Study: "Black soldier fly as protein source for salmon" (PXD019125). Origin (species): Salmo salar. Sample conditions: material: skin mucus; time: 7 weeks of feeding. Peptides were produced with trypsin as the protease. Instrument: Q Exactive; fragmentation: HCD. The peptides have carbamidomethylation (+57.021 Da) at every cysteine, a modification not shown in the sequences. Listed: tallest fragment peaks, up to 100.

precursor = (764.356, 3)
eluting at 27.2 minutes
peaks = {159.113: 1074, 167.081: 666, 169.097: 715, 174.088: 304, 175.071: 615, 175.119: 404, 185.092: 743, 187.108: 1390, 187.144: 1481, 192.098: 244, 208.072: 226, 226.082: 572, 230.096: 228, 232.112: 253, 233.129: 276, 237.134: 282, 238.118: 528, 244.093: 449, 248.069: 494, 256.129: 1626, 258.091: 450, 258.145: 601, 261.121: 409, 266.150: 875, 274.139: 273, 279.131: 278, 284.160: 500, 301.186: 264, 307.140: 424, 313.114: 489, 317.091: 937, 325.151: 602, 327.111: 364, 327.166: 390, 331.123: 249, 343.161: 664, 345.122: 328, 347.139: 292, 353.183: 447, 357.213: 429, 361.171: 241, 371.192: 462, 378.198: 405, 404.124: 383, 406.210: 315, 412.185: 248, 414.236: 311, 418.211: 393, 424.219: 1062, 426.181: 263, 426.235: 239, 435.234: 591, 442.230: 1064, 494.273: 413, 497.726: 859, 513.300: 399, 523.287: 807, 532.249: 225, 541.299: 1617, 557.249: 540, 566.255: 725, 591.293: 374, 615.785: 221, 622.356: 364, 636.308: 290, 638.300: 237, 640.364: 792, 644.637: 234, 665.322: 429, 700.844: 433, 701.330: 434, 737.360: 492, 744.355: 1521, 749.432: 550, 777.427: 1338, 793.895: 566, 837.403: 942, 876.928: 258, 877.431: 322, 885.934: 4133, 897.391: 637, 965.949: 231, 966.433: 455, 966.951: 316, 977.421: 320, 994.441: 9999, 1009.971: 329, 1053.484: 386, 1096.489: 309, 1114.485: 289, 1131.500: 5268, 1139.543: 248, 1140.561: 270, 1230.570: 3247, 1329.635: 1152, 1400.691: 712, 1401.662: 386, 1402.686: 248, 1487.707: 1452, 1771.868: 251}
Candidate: VSSSCPSVSAVVHPCTSNPYR
Probability correct: 0.99
Molecular formula: C95H151N29O33S2; Calculated monoisotopic mass: 2290.0471 Da; Cleavages seen: 18 of 20; Species: Salmo salar; Order not fixed by the main ion series: S17-N18, P19-Y20
Peak annotations:
994.441: y8
1131.500: y9
885.934: y16 2+
1230.570: y10
256.129: b3-H2O
541.299: int. PSVSAV
744.355: y13 2+
1487.707: y13
187.108: b2
1329.635: y11
159.113: a2
442.230: int. PSVSA
837.403: y15 2+
266.150: int. PSV-H2O
497.726: y8 2+
185.092: int. PS
566.255: y9 2+
169.097: b2-H2O
1400.691: y12
167.081: int. PS-H2O
343.161: b4-H2O
897.391: y7
175.071: int. SS
258.145: int. VSA
435.234: y3
793.895: y14 2+
557.249: y9-H2O 2+
284.160: int. PSV
248.069: int. SC
737.360: y6
371.192: int. PSVS
258.091: int. CP
700.844: y12 2+
665.322: y11 2+
357.213: int. VSAV
261.121: int. PY
175.119: y1
418.211: y3-NH3
327.111: int. SCP-H2O
345.122: int. SCP
877.431: y16-NH3 2+
977.421: y8-NH3
1096.489: y20 2+
636.308: y5
1114.485: y9-NH3
237.134: int. VH
233.129: int. PY-CO
274.139: b3
876.928: y16-H2O 2+
361.171: b4
965.949: y17 2+
230.096: int. CP-CO
532.249: y4-NH3
615.785: y10 2+